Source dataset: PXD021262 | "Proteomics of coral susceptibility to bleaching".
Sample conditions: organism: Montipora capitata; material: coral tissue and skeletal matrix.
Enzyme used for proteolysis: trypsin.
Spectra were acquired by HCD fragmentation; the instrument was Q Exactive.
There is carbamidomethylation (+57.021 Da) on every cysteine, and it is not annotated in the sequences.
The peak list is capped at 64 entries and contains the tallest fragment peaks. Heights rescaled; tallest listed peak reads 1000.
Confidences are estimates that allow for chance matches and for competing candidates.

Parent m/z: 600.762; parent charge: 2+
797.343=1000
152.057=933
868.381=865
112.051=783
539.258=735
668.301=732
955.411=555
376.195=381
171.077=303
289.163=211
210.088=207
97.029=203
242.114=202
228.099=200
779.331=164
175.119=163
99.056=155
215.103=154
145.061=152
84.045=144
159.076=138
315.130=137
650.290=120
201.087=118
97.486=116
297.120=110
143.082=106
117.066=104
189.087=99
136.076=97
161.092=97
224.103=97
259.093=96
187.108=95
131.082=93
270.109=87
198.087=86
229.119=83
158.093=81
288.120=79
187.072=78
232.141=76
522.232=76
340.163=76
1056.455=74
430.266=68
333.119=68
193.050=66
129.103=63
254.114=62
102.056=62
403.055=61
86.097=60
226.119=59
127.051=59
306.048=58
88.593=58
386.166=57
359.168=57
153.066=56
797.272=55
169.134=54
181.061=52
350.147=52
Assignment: GSTSAEEYSGGR [0.99]
PTMs: none
Calculated monoisotopic mass: 1199.5055 Da
Matched intensity: 63%
Observed mass: 1199.509 Da
Order not shown by the fragments: G1-S2
Peak labels:
* 84.045 = imm E-H2O
* 102.056 = imm E
* 117.066 = a2
* 127.051 = b2-H2O
* 131.082 = int SA-CO
* 136.076 = imm Y
* 145.061 = b2
* 158.093 = y1-NH3
* 159.076 = int SA
* 161.092 = int ST-CO
* 171.077 = int ST-H2O
* 175.119 = y1
* 189.087 = int ST
* 201.087 = int AE
* 228.099 = b3-H2O
* 232.141 = y2
* 259.093 = int EE
* 270.109 = int SAE-H2O
* 288.120 = int SAE
* 289.163 = y3
* 315.130 = b4-H2O
* 359.168 = y4-NH3
* 376.195 = y4
* 386.166 = b5-H2O
* 522.232 = y5-NH3
* 539.258 = y5
* 650.290 = y6-H2O
* 668.301 = y6
* 779.331 = y7-H2O
* 797.343 = y7
* 868.381 = y8
* 955.411 = y9
* 1056.455 = y10